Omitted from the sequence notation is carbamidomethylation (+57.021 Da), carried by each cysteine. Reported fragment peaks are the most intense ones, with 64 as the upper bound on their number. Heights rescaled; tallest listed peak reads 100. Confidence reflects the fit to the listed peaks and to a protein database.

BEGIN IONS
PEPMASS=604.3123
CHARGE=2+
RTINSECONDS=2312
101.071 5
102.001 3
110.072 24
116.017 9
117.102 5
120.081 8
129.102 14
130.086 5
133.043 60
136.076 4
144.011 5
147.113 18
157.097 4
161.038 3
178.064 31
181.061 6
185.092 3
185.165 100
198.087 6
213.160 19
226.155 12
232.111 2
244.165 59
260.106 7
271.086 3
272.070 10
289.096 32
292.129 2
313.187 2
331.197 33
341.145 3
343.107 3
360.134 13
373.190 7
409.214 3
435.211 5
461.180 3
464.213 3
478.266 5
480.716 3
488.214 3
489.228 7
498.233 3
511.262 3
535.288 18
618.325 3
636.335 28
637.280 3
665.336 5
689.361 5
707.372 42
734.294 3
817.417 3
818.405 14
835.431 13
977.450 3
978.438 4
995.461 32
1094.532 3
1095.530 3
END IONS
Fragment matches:
185.165  a2
133.043  Imm-C(cam)
244.165  y2
707.372  y7
331.197  y3
289.096  CQ internal
995.461  y9
636.335  y6
213.160  b2
147.113  y1
535.288  y5
129.102  y1-H2O
818.405  y8-NH3
360.134  CQA internal
835.431  y8
226.155  y2-H2O
120.081  Imm-F
260.106  VC internal
373.190  b3
489.228  y9-H2O^2
101.071  Imm-Q
478.266  y4
130.086  y1-NH3
689.361  y7-H2O
978.438  y9-NH3
157.097  SP-CO internal
977.450  y9-H2O
409.214  y8-H2O^2
1095.530  y10 13C
498.233  y9^2
618.325  y6-H2O
817.417  y8-H2O
461.180  CQAT internal
1094.532  y10
185.092  SP internal
232.111  VC-CO internal
292.129  GFS internal
313.187  y3-H2O
Proposed peptide: LVCQATGFSPK, 99%
Modifications: only the fixed ones
Elemental formula: C53H86N14O16S
Monoisotopic mass: 1206.6067 Da
Precursor mass error: +2.8 ppm
Bond coverage: 10 of 10
Neutral mass: 1206.610 Da

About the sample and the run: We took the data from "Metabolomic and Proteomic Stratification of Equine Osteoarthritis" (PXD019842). In terms of species, the sample is from Equus caballus. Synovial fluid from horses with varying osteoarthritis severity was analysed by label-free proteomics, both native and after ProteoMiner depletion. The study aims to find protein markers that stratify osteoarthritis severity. The proteins had been digested by trypsin. Acquisition was done on Q Exactive.